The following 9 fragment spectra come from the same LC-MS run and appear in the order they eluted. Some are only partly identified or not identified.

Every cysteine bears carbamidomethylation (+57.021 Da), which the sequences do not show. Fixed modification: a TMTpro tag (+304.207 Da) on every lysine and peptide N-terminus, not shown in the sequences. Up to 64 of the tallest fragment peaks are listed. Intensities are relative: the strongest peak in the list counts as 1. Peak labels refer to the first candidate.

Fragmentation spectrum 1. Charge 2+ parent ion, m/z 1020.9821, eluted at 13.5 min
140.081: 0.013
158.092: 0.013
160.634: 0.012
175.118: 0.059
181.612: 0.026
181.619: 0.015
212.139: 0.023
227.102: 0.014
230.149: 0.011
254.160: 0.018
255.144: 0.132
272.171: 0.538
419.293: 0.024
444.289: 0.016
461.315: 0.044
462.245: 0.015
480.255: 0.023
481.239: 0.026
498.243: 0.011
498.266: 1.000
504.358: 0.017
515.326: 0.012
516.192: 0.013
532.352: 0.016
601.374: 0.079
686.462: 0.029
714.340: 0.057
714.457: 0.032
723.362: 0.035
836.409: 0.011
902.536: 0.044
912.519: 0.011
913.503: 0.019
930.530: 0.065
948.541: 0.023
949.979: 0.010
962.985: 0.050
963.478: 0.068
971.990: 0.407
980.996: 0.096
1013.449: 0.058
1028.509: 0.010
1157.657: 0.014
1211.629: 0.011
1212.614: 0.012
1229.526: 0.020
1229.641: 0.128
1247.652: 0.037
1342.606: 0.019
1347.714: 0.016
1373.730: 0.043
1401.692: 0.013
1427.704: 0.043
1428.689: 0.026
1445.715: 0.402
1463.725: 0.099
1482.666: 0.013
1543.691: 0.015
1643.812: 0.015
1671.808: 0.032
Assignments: 175.12 = y1 +R; 272.17 = y2 +P; 498.27 = y4 +PE; 714.34 = y6 +TD; 1013.45 = y9 +PSD; 1229.53 = y11 +SE; 1342.61 = y12 +I; 461.32 = b1 +R; 532.35 = b2 +A; 1028.51 = b6; 1543.69 = b11; 158.09 = y1-NH3; 254.16 = y2-H2O; 255.14 = y2-NH3; 480.26 = y4-H2O; 481.24 = y4-NH3; 1482.67 = y14-H3PO4; 515.33 = b2-NH3; 601.37 = b3-H3PO4; 714.46 = b4-H3PO4; 930.53 = b6-H3PO4; 1229.64 = b9-H3PO4; 1445.72 = b11-H3PO4; 723.36 = b11-H3PO4^2+; 1671.81 = b13-H3PO4; 836.41 = b13-H3PO4^2+; 504.36 = a2; 971.99 = p-H3PO4^2+; 227.10 = internal EP; 516.19 = internal PSDTD
Possible peptides:
1) RAS[+79.9663]ISEPSDTDPEPR (confidence 99%)
Mods: phosphorylation on S3 | Share of listed intensity explained: 80% | Bond coverage: 9 of 14

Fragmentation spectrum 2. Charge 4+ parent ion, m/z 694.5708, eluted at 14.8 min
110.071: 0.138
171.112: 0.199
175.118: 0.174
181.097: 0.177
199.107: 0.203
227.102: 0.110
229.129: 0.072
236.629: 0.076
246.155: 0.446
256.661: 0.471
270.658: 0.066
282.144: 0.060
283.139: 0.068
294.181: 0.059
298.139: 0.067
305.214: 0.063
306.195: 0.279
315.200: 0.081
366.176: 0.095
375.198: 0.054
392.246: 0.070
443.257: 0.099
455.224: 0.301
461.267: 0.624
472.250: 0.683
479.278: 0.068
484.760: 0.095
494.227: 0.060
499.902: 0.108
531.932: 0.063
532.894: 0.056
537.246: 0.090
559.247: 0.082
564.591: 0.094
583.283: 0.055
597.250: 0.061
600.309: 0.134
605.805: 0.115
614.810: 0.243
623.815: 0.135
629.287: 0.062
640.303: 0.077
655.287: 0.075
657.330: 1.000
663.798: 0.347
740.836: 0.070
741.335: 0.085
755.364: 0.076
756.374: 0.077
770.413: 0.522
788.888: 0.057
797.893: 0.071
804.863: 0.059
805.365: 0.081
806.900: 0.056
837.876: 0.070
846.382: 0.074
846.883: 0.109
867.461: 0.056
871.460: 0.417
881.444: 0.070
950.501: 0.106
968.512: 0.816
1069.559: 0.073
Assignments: 175.12 = y1 +R; 246.16 = y2 +A; 375.20 = y3 +E; 472.25 = y4 +P; 236.63 = y4^2+; 600.31 = y5 +Q; 657.33 = y6 +G; 770.41 = y7 +L; 871.46 = y8 +T; 968.51 = y9 +P; 484.76 = y9^2+; 1069.56 = y10 +T; 392.25 = b1 +S; 559.25 = b2 +S[+79.9663]; 755.36 = b4 +PV; 629.29 = b8^2+; 229.13 = y2-NH3; 455.22 = y4-NH3; 583.28 = y5-NH3; 640.30 = y6-NH3; 950.50 = y9-H2O; 461.27 = b2-H3PO4; 663.80 = b9-H3PO4^2+; 740.84 = b11-H3PO4^2+; 804.86 = b12-H3PO4^2+; 171.11 = internal LG; 181.10 = internal TP-H2O; 199.11 = internal TP; 227.10 = internal PE; 283.14 = internal PGQ; 298.14 = internal PEA; 110.07 = imm(H); 305.21 = tag ion; 741.34 = b11-H3PO4^2+ 13C; 805.37 = b12-H3PO4^2+ 13C
Possible peptides:
1) SS[+79.9663]PVNNHHS[+79.9663]PGQTPTLGQPEAR (confidence 98%)
Mods: phosphorylation on S2 and phosphorylation on S9 | Share of listed intensity explained: 72% | Bond coverage: 14 of 21

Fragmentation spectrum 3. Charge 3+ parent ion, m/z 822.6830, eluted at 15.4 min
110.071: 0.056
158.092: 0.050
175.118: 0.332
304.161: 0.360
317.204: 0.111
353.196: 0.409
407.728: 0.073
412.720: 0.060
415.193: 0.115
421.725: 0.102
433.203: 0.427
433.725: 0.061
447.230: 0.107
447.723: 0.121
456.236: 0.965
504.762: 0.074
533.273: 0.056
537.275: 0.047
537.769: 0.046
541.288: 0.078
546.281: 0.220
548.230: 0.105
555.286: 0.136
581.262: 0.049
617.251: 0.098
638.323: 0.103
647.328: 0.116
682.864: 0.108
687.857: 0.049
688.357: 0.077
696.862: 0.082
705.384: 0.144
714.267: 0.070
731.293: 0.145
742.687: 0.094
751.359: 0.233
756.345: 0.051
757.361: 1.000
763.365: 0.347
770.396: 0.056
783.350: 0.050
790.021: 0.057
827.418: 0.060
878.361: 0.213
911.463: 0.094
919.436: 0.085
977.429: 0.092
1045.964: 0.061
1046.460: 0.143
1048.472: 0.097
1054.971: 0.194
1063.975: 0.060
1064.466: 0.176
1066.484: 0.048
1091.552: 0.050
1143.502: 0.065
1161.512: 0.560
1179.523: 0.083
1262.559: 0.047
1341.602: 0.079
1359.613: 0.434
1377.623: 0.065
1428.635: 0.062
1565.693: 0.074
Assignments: 175.12 = y1 +R; 304.16 = y2 +E; 433.20 = y3 +E; 548.23 = y4 +D; 705.38 = b3 +ERD; 353.20 = b3^2+; 421.73 = b4^2+ +H; 158.09 = y1-NH3; 415.19 = y3-H2O; 617.25 = y5-H3PO4; 731.29 = y6-H3PO4; 878.36 = y7-H3PO4; 977.43 = y8-H3PO4; 1064.47 = y9-H3PO4; 1161.51 = y10-H3PO4; 581.26 = y10-H3PO4^2+; 1262.56 = y11-H3PO4; 1359.61 = y12-H3PO4; 688.36 = b3-NH3; 412.72 = b4-H2O^2+; 911.46 = b5-H3PO4; 456.24 = b5-H3PO4^2+; 504.76 = b6-H3PO4^2+; 555.29 = b7-H3PO4^2+; 647.33 = b9-H3PO4^2+; 696.86 = b10-H3PO4^2+; 770.40 = b11-H3PO4^2+; 827.42 = b12-H3PO4^2+; 790.02 = p-H3PO4^3+; 110.07 = imm(H)
Possible peptides:
1) ERDHS[+79.9663]PTPSVFNS[+79.9663]DEER (confidence 99%)
Mods: phosphorylation on S5 and phosphorylation on S13 | Share of listed intensity explained: 58% | Bond coverage: 6 of 16

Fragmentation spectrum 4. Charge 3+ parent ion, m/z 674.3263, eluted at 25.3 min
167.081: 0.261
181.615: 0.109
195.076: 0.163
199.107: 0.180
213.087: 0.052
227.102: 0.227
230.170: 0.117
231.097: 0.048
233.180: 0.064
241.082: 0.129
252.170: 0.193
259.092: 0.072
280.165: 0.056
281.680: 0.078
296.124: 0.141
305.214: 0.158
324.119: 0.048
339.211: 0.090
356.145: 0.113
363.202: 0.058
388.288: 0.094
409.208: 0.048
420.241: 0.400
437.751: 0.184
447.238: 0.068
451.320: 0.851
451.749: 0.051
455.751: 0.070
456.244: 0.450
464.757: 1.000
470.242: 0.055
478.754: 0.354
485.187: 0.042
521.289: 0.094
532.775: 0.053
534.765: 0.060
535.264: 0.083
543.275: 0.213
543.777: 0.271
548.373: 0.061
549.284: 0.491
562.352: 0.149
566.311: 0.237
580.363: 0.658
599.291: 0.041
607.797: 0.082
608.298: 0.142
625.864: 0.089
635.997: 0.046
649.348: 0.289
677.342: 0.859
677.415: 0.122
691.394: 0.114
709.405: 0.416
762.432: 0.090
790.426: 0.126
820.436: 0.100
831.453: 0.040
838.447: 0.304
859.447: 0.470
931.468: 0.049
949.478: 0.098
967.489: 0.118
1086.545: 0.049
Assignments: 451.32 = y1 +K; 580.36 = y2 +E; 709.41 = y3 +E; 838.45 = y4 +E; 967.49 = y5 +E; 532.78 = y6^2+ +P; 420.24 = b1 +D; 549.28 = b2 +E; 677.34 = b3 +Q; 790.43 = b4 +L; 562.35 = y2-H2O; 281.68 = y2-H2O^2+; 691.39 = y3-H2O; 820.44 = y4-H2O; 949.48 = y5-H2O; 859.45 = b5-H3PO4; 521.29 = a2; 649.35 = a3; 762.43 = a4; 199.11 = internal PE-CO; 227.10 = internal PE; 231.10 = internal EE-CO; 241.08 = internal EE-H2O; 259.09 = internal EE; 356.15 = internal PEE; 485.19 = internal PEEE; 305.21 = tag ion
Possible peptides:
1) DEQLS[+79.9663]PEEEEK (confidence 99%)
Mods: phosphorylation on S5 | Share of listed intensity explained: 56% | Bond coverage: 10 of 10

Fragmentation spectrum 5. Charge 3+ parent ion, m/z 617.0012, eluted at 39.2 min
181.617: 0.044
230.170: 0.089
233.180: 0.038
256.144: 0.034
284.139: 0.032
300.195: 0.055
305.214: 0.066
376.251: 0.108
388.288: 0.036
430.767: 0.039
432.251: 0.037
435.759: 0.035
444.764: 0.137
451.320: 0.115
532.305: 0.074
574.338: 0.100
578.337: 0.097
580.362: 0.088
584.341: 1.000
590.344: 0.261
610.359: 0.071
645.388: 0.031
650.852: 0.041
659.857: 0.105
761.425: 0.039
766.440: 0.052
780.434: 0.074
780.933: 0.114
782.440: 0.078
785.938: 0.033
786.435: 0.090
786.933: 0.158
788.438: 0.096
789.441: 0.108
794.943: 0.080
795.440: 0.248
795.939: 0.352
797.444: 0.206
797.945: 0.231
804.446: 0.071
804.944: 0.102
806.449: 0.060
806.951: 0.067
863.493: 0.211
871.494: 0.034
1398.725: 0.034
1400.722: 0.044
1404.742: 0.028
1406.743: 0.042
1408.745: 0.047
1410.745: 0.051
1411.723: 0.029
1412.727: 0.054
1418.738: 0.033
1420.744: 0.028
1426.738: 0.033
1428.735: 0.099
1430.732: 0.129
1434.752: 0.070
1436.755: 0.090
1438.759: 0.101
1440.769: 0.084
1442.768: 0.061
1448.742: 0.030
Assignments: 451.32 = y1 +K; 580.36 = y2 +E; 766.44 = y3 +W; 863.49 = y4 +P; 432.25 = y4^2+; 610.36 = y7^2+ +LSR; 376.25 = b1 +A; 532.31 = b3-H3PO4; 645.39 = b4-H3PO4; 444.76 = b6-H3PO4^2+; 650.85 = b9-H3PO4^2+; 584.34 = p-H3PO4^3+; 305.21 = tag ion
Possible peptides:
1) ASS[+79.9663]LSRPWEK (confidence 60%)
2) AS[+79.9663]SLSRPWEK (confidence 35%)
The peaks do not settle the modification site.

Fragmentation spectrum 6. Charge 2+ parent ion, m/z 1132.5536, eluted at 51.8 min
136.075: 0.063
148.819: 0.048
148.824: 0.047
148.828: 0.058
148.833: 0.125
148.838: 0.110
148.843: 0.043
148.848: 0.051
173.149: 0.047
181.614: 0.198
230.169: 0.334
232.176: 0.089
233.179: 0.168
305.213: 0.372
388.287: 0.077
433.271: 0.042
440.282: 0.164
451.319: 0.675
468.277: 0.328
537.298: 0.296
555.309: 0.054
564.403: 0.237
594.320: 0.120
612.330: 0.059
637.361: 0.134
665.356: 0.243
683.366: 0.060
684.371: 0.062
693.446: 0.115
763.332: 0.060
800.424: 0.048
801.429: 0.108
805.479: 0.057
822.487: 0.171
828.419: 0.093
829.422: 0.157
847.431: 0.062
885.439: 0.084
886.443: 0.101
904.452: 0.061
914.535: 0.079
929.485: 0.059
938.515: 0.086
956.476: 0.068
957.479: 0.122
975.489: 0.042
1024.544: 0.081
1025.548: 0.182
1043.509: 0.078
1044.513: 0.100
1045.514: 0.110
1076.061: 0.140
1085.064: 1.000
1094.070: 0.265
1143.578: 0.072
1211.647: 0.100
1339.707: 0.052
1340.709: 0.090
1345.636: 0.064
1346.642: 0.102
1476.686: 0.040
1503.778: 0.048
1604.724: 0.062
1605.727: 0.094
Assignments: 451.32 = y1 +K; 564.40 = y2 +L; 693.45 = y3 +E; 822.49 = y4 +E; 1024.54 = y6 +SD; 468.28 = b1 +Y; 763.33 = b4 +S[+79.9663]GA; 537.30 = b2-H3PO4; 594.32 = b3-H3PO4; 665.36 = b4-H3PO4; 828.42 = b5-H3PO4; 885.44 = b6-H3PO4; 956.48 = b7-H3PO4; 1043.51 = b8-H3PO4; 440.28 = a1; 136.08 = imm(Y); 305.21 = tag ion; 1044.51 = b8-H3PO4 13C; 1045.51 = b8-H3PO4 13C2
Possible peptides:
1) YS[+79.9663]GAYGASVSDEELK (confidence 99%)
Mods: phosphorylation on S2 | Share of listed intensity explained: 40% | Bond coverage: 7 of 14

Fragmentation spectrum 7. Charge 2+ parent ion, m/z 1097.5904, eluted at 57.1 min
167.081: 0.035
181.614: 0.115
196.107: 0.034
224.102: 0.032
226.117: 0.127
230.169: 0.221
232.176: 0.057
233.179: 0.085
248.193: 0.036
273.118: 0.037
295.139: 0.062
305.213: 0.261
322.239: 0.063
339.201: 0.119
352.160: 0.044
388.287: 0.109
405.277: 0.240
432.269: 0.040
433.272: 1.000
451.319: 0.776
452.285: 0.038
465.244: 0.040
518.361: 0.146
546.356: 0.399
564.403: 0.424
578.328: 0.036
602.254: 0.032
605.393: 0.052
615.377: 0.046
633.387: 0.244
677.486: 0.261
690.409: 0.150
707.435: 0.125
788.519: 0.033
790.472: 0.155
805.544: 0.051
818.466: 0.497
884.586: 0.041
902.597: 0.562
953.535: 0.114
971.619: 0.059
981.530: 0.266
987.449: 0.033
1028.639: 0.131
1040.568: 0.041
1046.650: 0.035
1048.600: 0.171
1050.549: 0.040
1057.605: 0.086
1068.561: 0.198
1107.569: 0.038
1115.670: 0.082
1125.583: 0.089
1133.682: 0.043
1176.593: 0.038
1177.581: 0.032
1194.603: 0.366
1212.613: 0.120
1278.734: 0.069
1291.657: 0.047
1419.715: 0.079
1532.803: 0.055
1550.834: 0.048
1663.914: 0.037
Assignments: 451.32 = y1 +K; 564.40 = y2 +L; 677.49 = y3 +L; 805.54 = y4 +Q; 902.60 = y5 +P; 433.27 = b1 +Q; 546.36 = b2 +I; 633.39 = b3 +S; 690.41 = b4 +G; 818.47 = b5 +Q; 981.53 = b6 +Y; 1068.56 = b7 +S; 1125.58 = b8 +G; 788.52 = y4-NH3; 971.62 = y6-H3PO4; 1028.64 = y7-H3PO4; 1115.67 = y8-H3PO4; 1278.73 = y9-H3PO4; 1550.83 = y12-H3PO4; 615.38 = b3-H2O; 1050.55 = b7-H2O; 1107.57 = b8-H2O; 1194.60 = b9-H3PO4; 1291.66 = b10-H3PO4; 1419.72 = b11-H3PO4; 1532.80 = b12-H3PO4; 405.28 = a1; 518.36 = a2; 605.39 = a3; 790.47 = a5; 953.54 = a6; 1040.57 = a7; 1048.60 = p-H3PO4^2+; 226.12 = internal PQ; 273.12 = internal SGQ; 339.20 = internal PQL; 452.29 = internal PQLL; 305.21 = tag ion
Possible peptides:
1) QISGQYSGS[+79.9663]PQLLK (confidence 99%)
Mods: phosphorylation on S9 | Share of listed intensity explained: 82% | Bond coverage: 13 of 13

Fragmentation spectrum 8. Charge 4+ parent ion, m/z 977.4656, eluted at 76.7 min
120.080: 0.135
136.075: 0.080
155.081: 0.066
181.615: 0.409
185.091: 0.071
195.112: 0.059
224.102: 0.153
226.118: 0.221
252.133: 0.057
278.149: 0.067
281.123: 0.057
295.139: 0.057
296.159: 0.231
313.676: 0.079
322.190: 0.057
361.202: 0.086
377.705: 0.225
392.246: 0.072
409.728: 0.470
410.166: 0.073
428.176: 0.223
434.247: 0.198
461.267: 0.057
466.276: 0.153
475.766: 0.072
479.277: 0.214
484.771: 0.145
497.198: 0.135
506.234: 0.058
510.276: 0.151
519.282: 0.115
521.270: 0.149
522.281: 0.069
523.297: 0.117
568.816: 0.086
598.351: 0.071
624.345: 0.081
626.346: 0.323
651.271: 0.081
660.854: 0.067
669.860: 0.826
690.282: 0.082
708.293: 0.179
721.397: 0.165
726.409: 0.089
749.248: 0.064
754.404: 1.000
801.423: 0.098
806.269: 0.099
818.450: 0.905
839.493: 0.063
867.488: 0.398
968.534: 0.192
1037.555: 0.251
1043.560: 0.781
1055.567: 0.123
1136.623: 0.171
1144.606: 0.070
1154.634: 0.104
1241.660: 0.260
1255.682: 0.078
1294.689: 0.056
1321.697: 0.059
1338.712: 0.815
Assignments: 466.28 = y4; 523.30 = y5 +G; 624.35 = y6 +T; 721.40 = y7 +P; 361.20 = y7^2+; 818.45 = y8 +P; 409.73 = y8^2+; 1043.56 = y10 +PQ; 522.28 = y10^2+; 1144.61 = y11 +T; 1241.66 = y12 +P; 1338.71 = y13 +P; 669.86 = y13^2+; 392.25 = b1 +S; 479.28 = b2 +S; 626.35 = b3 +F; 754.40 = b4 +Q; 867.49 = b5 +I; 968.53 = b6 +T; 1055.57 = b7 +S; 1154.63 = b8 +V; 1255.68 = b9 +T; 801.42 = y8-NH3; 1321.70 = y13-NH3; 660.85 = y13-H2O^2+; 461.27 = b2-H2O; 1037.56 = b7-H2O; 1136.62 = b8-H2O; 598.35 = a3; 726.41 = a4; 839.49 = a5; 155.08 = internal GP; 195.11 = internal PP; 226.12 = internal PQ; 252.13 = internal GPP; 278.15 = internal PPT-H2O; 296.16 = internal PPT; 428.18 = internal PGASD; 521.27 = internal PPTPQ; 120.08 = imm(F); 136.08 = imm(Y)
Possible peptides:
1) SSFQITSVTTDYEGPGS[+79.9663]PGASDPPTPQPPTGPPPR (confidence 60%)
2) SSFQITSVTT[+79.9663]DYEGPGSPGASDPPTPQPPTGPPPR (confidence 20%)
3) SSFQITSVTTDY[+79.9663]EGPGSPGASDPPTPQPPTGPPPR (confidence 10%)
4) SSFQITSVTTDYEGPGSPGAS[+79.9663]DPPTPQPPTGPPPR (confidence 10%)
The peaks do not settle the modification site.

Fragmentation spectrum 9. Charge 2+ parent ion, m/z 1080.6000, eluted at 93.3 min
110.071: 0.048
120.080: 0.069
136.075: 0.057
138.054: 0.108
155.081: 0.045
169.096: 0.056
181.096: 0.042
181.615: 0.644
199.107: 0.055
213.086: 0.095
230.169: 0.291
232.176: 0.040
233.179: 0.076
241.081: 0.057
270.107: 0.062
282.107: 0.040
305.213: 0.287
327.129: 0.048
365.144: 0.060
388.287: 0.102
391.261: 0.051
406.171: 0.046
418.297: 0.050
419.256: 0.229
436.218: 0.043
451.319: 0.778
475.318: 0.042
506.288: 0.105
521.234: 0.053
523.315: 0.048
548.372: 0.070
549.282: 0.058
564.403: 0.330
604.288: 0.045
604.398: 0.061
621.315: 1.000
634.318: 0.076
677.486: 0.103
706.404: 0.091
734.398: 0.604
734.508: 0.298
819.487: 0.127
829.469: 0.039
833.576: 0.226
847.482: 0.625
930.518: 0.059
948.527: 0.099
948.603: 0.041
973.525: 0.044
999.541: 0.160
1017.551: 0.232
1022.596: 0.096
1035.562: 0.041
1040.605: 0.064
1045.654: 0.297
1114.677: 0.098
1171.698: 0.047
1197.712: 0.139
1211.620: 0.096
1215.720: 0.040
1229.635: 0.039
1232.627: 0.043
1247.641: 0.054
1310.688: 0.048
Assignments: 451.32 = y1 +K; 564.40 = y2 +L; 677.49 = y3 +L; 734.51 = y4 +G; 833.58 = y5 +V; 948.60 = y6 +D; 1045.65 = y7 +P; 419.26 = b1 +N; 506.29 = b2 +S; 621.32 = b3 +D; 734.40 = b4 +L; 847.48 = b5 +L; 948.53 = b6 +T; 1114.68 = y8-H3PO4; 1215.72 = y9-H3PO4; 604.29 = b3-NH3; 829.47 = b5-H2O; 930.52 = b6-H2O; 1017.55 = b7-H3PO4; 1229.64 = b9-H3PO4; 391.26 = a1; 706.40 = a4; 819.49 = a5; 213.09 = internal PD; 305.21 = tag ion
Possible peptides:
1) NSDLLTS[+79.9663]PDVGLLK (confidence 99%)
Mods: phosphorylation on S7 | Share of listed intensity explained: 64% | Bond coverage: 13 of 13

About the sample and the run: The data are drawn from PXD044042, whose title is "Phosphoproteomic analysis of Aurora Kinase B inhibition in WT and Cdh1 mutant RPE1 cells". Sample: Homo sapiens. The sample: strain: RPE1; material: cells; tmt mix: wild type and Cdh1 mutant, barasertib and untreated. The proteins underwent trypsin digestion. For these measurements the instrument was Orbitrap Eclipse and fragmentation was done by HCD.